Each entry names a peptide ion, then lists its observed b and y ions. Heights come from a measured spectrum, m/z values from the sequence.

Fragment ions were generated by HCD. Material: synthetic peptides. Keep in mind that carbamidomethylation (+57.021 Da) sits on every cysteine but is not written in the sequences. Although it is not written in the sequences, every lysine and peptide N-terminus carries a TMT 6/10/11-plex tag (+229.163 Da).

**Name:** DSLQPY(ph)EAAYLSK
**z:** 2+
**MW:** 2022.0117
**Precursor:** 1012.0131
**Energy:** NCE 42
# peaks
1350.6544 | 6 (y9)
1284.5710 | 1 (b9)
1213.5339 | 2 (b8)
1142.4968 | 2 (b7)
1013.4542 | 2 (b6)
1010.5720 | 4 (y7)
881.5294 | 9 (y6)
810.4922 | 12 (y5)
770.4246 | 2 (b5)
739.4551 | 19 (y4)
673.3718 | 76 (b4)
576.3918 | 29 (y3)
545.3132 | 70 (b3)
463.3078 | 56 (y2)
432.2292 | 100 (b2)
376.2757 | 41 (y1)
345.1971 | 79 (b1)

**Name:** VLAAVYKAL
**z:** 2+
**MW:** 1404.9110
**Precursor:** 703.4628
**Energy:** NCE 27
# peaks
1077.6869 | 27 (y8)
964.6029 | 18 (y7)
893.5658 | 18 (y6)
846.5287 | 8 (b6)
822.5287 | 16 (y5)
723.4603 | 31 (y4)
683.4653 | 30 (b5)
637.9155 | 92 (b8^2)
602.3969 | 84 (b7^2)
584.3969 | 31 (b4)
560.3969 | 16 (y3)
513.3598 | 39 (b3)
442.3227 | 52 (b2)
329.2386 | 100 (b1)

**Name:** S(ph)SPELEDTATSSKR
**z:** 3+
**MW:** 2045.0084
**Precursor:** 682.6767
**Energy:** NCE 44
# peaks
1562.8224 | 4 (y12)
1336.7269 | 7 (y10)
1223.6429 | 8 (y9)
1094.6003 | 7 (y8)
979.5734 | 13 (y7)
878.5257 | 8 (y6)
825.4308 | 11 (y13^2)
781.9148 | 17 (y12^2)
710.2960 | 20 (b4)
706.4409 | 7 (y4)
668.8671 | 10 (y10^2)
619.4089 | 5 (y3)
612.3251 | 29 (y9^2)
547.8038 | 10 (y8^2)
490.2903 | 74 (y7^2)
484.2006 | 5 (b2)
439.7665 | 6 (y6^2)
397.1686 | 21 (b1)
353.7241 | 6 (y4^2)
310.2081 | 4 (y3^2)
266.6920 | 2 (y2^2)
175.1190 | 100 (y1)